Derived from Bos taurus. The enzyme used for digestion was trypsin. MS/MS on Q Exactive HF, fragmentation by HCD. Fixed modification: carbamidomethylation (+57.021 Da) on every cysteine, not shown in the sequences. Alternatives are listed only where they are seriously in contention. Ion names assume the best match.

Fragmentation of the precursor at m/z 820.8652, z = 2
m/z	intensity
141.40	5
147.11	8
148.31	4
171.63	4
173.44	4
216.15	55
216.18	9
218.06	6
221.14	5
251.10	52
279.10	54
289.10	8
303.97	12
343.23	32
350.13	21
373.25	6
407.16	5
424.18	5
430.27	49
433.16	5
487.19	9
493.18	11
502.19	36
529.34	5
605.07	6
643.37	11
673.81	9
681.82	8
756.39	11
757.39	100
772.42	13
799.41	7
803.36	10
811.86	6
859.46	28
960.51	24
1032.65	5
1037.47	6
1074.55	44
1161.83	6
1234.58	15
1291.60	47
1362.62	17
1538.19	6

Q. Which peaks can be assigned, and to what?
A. 147.11: y1 +K | 343.23: y3 +PV | 430.27: y4 +S | 529.34: y5 +V | 643.37: y6 +N | 772.42: y7 +E | 859.46: y8 +S | 960.51: y9 +T | 1074.55: y10 +N | 1234.58: y11 +C | 1291.60: y12 +G | 1362.62: y13 +A | 681.82: y13++ | 279.10: b2 +DY | 350.13: b3 +A | 407.16: b4 +G | 251.10: a2 | 811.86: parent-H2O++ | 218.06: int. GC | 289.10: int. AGC

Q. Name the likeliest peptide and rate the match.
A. DYAGCNTSENVSPVK [very strong]